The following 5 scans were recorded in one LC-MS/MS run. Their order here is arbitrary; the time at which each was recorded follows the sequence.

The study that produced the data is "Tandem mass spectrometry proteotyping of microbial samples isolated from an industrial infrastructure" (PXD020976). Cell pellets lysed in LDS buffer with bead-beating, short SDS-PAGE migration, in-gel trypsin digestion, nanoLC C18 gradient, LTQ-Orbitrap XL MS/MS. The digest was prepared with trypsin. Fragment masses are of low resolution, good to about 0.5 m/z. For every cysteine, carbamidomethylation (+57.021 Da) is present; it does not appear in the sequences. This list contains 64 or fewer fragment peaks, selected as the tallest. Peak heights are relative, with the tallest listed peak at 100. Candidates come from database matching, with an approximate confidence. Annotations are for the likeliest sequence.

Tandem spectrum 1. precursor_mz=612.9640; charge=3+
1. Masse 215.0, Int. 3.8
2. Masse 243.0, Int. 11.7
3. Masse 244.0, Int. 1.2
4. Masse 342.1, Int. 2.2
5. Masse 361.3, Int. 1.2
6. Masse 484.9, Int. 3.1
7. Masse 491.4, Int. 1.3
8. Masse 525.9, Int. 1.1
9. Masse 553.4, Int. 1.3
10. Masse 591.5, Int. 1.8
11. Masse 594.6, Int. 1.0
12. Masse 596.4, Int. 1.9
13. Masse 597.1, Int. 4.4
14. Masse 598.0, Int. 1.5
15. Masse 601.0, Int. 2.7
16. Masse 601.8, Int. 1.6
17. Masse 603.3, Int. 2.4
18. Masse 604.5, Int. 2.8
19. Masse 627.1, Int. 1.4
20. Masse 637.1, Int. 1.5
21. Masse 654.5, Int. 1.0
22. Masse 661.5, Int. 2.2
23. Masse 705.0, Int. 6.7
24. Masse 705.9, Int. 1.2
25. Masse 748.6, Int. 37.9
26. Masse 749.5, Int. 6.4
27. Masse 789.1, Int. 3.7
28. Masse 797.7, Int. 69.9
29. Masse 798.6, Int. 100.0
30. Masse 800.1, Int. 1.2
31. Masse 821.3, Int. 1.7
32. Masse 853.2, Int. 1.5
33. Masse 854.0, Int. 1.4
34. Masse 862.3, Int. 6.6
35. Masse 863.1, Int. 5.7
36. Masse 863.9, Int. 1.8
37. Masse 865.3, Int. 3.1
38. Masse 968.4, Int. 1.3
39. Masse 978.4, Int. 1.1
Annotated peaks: 243.0 -> b(2) | 342.1 -> b(3) | 484.9 -> y(8) 2+ | 597.1 -> y(10) 2+ | 661.5 -> y(11) 2+ | 705.0 -> y(12) 2+ | 748.6 -> y(13) 2+ | 797.7 -> y(14) 2+ | 862.3 -> y(15) 2+
Leading candidate: IEVSSESHPFYTGQQK (very high)
RT: 12.2 min

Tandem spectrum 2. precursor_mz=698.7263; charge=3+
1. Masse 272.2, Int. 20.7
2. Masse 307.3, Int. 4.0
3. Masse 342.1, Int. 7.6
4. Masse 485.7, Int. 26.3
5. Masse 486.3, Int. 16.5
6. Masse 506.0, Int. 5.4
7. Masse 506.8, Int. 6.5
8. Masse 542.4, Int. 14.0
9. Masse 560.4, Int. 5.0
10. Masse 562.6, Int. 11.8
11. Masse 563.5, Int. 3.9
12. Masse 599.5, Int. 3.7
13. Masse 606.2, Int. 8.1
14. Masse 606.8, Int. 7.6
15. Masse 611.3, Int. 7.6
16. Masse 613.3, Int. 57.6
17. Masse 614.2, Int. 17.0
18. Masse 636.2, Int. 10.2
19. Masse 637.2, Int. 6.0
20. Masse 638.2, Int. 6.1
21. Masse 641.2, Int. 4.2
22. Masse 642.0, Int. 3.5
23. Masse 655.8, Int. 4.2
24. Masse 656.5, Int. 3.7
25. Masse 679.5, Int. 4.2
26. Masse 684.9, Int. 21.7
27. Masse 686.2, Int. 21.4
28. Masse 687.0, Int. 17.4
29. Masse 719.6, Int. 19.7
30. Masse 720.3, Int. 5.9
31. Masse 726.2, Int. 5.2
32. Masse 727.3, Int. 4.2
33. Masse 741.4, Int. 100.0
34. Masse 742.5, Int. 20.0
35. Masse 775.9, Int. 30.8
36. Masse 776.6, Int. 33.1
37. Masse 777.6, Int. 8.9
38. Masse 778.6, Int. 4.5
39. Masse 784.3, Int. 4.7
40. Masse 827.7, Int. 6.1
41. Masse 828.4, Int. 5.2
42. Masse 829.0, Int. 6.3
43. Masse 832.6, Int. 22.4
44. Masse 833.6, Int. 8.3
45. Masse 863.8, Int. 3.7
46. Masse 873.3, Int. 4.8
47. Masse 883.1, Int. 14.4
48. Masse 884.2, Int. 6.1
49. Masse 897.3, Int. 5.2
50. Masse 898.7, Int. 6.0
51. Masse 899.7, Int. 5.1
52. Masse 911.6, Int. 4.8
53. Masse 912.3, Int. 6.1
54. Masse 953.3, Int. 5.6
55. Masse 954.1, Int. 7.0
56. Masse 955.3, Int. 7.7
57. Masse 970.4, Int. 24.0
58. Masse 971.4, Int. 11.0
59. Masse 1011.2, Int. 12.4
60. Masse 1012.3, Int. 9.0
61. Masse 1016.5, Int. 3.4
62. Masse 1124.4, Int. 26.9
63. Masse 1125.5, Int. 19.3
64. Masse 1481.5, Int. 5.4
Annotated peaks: 272.2 -> y(2) | 485.7 -> y(8) 2+ | 542.4 -> y(9) 2+ | 562.6 -> b(12) 2+ | 606.2 -> y(10) 2+ | 611.3 -> b(13) 2+ | 613.3 -> y(5) | 614.2 -> y(5) iso1 | 655.8 -> y(11) 2+ | 684.9 -> b(14) 2+ | 726.2 -> y(6) | 741.4 -> b(15) 2+ | 784.3 -> b(9) | 827.7 -> y(15) 2+ | 873.3 -> y(7) | 883.1 -> b(10) | 884.2 -> b(10) iso1 | 898.7 -> y(17) 2+ | 953.3 -> y(8)-NH3 | 955.3 -> y(18) 2+ | 970.4 -> y(8) | 971.4 -> y(8) iso1 | 1124.4 -> b(12) | 1125.5 -> b(12) iso1 | 1481.5 -> b(15)
Leading candidate: AIIAAGSEAVKLPFIPEDPR (very high)
RT: 23.0 min

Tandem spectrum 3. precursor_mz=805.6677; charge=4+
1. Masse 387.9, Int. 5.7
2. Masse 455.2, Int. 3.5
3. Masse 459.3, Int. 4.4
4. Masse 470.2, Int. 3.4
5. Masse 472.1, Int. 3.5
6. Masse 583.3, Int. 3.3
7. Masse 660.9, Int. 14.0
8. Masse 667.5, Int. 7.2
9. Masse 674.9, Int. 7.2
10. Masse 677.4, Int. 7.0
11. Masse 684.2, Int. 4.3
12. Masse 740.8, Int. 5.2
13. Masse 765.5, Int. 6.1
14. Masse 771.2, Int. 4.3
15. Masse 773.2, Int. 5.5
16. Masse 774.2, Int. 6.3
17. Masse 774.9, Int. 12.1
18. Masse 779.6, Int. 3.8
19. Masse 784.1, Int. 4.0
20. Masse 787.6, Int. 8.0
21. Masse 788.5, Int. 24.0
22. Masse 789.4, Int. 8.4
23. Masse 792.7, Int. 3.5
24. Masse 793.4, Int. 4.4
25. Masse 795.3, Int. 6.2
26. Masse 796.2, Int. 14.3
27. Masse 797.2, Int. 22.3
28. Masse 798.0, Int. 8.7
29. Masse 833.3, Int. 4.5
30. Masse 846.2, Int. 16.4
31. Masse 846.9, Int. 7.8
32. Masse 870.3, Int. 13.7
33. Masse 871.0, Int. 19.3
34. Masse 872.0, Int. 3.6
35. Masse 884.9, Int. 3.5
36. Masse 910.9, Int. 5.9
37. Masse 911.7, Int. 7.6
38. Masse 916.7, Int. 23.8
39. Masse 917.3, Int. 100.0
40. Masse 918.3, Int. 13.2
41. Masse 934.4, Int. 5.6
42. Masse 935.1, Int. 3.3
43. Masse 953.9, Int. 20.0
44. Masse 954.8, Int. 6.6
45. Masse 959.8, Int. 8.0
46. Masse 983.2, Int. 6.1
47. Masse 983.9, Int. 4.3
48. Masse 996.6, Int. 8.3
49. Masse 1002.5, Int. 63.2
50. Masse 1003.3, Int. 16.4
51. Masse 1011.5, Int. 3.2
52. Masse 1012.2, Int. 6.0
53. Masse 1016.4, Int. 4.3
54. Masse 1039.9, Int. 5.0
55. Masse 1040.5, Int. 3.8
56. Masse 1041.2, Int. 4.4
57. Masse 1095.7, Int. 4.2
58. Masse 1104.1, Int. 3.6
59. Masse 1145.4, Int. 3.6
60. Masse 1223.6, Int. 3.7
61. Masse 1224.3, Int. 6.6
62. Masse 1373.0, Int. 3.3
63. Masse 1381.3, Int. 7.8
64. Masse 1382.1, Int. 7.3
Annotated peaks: 472.1 -> b(5) | 660.9 -> y(6) | 684.2 -> b(7) | 774.2 -> y(7) | 846.2 -> b(17) 2+ or y(25) 3+ | 870.3 -> y(17) 2+ | 871.0 -> y(8)-H2O | 872.0 -> y(8)-H2O iso1 | 917.3 -> y(27) 3+ | 1002.5 -> y(20)-H2O 2+ or y(30) 3+ | 1011.5 -> y(20) 2+ | 1039.9 -> y(21) 2+
Leading candidate: SKGAQPDNSQQGPGKPNALGLVVSDLSDGARR (very high)
RT: 17.0 min

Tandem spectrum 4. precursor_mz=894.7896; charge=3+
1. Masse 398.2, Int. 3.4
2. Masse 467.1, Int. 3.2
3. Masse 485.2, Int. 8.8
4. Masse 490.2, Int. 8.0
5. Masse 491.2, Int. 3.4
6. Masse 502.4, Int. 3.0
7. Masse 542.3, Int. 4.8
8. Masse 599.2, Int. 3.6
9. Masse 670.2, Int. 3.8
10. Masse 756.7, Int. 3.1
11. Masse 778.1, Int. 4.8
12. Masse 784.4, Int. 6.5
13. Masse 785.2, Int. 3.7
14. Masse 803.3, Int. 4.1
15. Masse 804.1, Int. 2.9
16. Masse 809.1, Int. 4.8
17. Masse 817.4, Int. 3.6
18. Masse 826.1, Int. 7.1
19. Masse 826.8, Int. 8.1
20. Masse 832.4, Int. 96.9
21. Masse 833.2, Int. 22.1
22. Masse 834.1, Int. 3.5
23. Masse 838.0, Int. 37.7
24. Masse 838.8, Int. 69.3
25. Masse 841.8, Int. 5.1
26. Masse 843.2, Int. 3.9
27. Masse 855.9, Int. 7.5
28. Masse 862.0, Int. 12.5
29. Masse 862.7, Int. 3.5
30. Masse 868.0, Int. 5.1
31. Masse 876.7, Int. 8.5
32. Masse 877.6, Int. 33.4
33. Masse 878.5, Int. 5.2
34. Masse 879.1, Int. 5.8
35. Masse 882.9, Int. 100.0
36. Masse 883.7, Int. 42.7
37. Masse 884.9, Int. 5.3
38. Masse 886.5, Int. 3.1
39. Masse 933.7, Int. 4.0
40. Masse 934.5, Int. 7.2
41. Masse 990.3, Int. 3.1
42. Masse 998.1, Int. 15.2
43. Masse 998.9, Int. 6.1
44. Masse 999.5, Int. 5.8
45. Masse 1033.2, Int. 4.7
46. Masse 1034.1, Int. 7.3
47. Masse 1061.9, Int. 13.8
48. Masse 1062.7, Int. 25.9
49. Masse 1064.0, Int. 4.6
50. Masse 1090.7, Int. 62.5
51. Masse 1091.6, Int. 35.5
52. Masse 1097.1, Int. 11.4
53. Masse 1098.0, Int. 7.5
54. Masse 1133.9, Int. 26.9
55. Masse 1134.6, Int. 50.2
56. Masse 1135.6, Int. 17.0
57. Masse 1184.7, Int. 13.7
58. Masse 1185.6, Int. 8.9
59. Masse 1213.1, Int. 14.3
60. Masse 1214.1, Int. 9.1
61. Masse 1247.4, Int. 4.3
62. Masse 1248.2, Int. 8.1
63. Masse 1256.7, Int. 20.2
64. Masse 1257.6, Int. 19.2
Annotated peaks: 398.2 -> b(5)-H2O | 485.2 -> b(6)-H2O or y(4)-NH3 | 502.4 -> y(4) | 542.3 -> b(7)-H2O | 599.2 -> b(8)-H2O | 670.2 -> b(9)-H2O | 778.1 -> y(13) 2+ | 862.0 -> y(25) 3+ | 877.6 -> y(15) 2+ | 998.1 -> y(17) 2+ | 1061.9 -> y(19) 2+ | 1090.7 -> y(20) 2+ | 1134.6 -> y(21) 2+ | 1184.7 -> y(22) 2+ | 1213.1 -> y(23) 2+ | 1256.7 -> y(24) 2+
Leading candidate: VASGTSGGAQIAQLMSDQIDHIEVVR (very high)
RT: 24.6 min

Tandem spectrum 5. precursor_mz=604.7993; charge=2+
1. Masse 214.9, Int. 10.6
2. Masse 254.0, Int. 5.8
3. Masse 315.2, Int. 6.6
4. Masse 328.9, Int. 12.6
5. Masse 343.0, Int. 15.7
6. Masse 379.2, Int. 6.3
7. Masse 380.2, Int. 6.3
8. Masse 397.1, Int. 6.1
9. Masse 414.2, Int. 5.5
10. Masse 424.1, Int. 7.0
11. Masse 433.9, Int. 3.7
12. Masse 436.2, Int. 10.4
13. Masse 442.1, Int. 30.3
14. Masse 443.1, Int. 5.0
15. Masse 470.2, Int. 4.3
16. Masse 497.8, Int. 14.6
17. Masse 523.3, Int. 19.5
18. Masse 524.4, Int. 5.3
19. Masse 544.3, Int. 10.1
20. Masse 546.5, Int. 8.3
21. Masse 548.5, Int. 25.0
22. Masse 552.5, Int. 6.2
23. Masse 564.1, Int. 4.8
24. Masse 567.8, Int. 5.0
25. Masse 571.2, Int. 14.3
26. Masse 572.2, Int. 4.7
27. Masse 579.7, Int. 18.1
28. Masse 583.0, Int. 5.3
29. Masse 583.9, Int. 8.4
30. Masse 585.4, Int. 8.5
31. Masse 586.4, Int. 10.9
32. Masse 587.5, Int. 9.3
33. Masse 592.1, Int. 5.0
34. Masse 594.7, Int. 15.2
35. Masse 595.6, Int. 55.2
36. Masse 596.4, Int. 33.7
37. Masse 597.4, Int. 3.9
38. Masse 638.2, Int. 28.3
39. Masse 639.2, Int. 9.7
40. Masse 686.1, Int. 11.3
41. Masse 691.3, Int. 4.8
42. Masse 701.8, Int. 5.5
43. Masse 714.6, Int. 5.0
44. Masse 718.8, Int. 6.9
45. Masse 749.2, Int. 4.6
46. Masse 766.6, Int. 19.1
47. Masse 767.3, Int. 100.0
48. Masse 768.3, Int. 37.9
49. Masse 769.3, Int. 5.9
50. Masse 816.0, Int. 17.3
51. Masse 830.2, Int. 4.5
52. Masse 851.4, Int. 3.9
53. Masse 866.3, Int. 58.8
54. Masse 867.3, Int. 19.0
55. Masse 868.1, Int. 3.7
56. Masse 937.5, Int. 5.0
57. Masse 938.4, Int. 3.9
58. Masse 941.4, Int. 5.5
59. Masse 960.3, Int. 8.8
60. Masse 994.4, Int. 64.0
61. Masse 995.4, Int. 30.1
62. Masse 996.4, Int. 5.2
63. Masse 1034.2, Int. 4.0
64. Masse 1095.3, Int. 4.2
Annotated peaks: 214.9 -> b(2) | 254.0 -> b(3)-H2O | 315.2 -> a(4) | 343.0 -> b(4) | 379.2 -> y(3) | 414.2 -> a(5) | 424.1 -> b(5)-H2O | 436.2 -> y(4) | 442.1 -> b(5) | 443.1 -> b(5) iso1 | 497.8 -> y(10) 2+ | 523.3 -> y(5) | 524.4 -> y(5) iso1 | 548.5 -> y(11) 2+ | 571.2 -> b(6) | 572.2 -> b(6) iso1 | 595.6 -> prec-H2O 2+ | 638.2 -> y(6) | 639.2 -> y(6) iso1 | 686.1 -> b(7) | 749.2 -> y(7)-H2O | 767.3 -> y(7) | 768.3 -> y(7) iso1 | 830.2 -> b(9) | 866.3 -> y(8) | 867.3 -> y(8) iso1 | 937.5 -> y(9) | 994.4 -> y(10) | 995.4 -> y(10) iso1 | 1095.3 -> y(11)
Leading candidate: ITGAVEDSGGFR (very high)
RT: 12.3 min